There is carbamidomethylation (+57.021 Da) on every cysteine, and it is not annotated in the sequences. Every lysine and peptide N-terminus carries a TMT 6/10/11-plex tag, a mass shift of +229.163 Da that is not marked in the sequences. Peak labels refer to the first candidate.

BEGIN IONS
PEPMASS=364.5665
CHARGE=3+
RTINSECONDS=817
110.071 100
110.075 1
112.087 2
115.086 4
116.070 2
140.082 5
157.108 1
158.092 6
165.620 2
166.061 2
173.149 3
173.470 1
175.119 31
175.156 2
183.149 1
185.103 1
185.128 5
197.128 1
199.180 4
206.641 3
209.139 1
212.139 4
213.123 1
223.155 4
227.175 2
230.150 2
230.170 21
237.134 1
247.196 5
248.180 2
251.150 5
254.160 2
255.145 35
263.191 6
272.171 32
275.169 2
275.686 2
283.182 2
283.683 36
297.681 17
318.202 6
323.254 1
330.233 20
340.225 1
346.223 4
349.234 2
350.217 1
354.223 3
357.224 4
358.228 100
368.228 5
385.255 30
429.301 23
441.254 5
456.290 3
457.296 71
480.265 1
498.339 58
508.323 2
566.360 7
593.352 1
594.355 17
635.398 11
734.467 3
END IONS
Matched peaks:
175.119 y1
272.171 y2
385.255 y3
498.339 y4
635.398 y5
318.202 y5++
734.467 y6
358.228 b1
457.296 b2
594.355 b3
297.681 b3++
354.223 b4++
157.108 y1-H2O
158.092 y1-NH3
254.160 y2-H2O
255.145 y2-NH3
368.228 y3-NH3
330.233 a1
429.301 a2
566.360 a3
199.180 internal-LL-CO
209.139 internal-VH-CO
223.155 internal-HL-CO
227.175 internal-LL
237.134 internal-VH
251.150 internal-HL
350.217 internal-VHL
110.071 immonium H
112.087 immonium R-NH3
230.170 cleaved tag
Peptide call: QVHLLPR 99%
Modified residues: only the fixed ones
Molecular formula: C47[13C]4H87N14[15N]O11
Precursor error: -3.4 ppm
Explained intensity: 84%
Cleavages seen: 6 of 6
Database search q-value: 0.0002
Protein's organism: Chaetomium thermophilum
Neutral mass: 1090.678 Da
Residues the ladder does not order: none

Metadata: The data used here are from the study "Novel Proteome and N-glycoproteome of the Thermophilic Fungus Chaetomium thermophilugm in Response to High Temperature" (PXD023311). Sample: Thermochaetoides thermophila. Conditions of this sample: strain: CGMCC 3.17990; material: mycelium; medium: CCM medium; time: 3 days growth; temperature: 30, 50 and 55 °C mixed in one TMT set; fraction: 9. The proteins underwent trypsin digestion. The mass spectrometer used was Q Exactive Plus, with HCD as the fragmentation method.